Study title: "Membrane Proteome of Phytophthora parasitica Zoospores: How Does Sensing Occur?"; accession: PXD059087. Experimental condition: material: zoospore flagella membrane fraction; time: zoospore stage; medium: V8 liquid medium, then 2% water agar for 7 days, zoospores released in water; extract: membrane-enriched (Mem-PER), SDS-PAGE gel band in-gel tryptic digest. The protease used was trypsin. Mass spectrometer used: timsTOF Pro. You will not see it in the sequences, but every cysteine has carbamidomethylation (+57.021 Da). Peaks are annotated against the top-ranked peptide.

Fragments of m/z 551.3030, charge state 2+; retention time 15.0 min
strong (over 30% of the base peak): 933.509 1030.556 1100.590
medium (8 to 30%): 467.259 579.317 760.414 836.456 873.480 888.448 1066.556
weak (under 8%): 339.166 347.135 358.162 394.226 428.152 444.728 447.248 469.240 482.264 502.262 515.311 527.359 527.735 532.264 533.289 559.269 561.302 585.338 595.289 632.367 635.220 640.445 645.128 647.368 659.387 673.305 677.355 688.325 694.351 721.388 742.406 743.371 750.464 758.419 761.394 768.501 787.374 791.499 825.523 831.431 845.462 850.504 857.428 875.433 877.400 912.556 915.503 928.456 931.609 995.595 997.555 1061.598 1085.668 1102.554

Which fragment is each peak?
482.264  y_4+
579.317  y_5+
836.456  y_8+
933.509  y_9+
467.259  y_9++
1030.556  y_10+
561.302  y_5-H2O+
915.503  y_9-H2O+
339.166  int(PPSG)

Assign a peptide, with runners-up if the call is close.
APPSGLPATYK
Conf.: confident
Competing matches: -

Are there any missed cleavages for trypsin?
Missed sites: 0.

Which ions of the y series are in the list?
y4, y5, y8, y9 and y10.